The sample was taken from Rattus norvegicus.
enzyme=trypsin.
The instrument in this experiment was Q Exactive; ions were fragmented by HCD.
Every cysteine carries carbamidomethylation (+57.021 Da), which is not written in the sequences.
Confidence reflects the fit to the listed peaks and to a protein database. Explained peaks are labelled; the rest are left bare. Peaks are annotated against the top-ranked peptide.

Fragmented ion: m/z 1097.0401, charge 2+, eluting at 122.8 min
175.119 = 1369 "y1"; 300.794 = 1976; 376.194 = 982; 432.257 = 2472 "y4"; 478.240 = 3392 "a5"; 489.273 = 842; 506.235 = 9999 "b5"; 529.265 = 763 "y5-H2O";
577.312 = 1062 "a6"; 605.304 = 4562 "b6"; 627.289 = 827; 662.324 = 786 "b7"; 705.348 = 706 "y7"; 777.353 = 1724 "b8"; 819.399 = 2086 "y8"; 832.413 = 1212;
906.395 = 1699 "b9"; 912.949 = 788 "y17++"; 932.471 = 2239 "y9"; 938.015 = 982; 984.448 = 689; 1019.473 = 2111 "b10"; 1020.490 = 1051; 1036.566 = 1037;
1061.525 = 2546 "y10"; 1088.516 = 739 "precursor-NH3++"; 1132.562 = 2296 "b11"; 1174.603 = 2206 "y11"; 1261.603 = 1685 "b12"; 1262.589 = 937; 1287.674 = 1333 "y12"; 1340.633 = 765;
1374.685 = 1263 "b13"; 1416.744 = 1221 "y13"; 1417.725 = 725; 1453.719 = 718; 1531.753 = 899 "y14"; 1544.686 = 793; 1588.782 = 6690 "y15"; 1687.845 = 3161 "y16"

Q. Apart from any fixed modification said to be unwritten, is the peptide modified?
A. Yes, the peptide carries cyclisation to pyroglutamate on the N-terminus.

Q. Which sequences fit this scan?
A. [Gln->pyro-Glu]-QGSLHVGDEILEINGTDVTGR
Match confidence: 0.99

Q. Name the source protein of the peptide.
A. 55 kDa erythrocyte membrane protein (Mpp1, Q6F6B2), residues 109 to 129.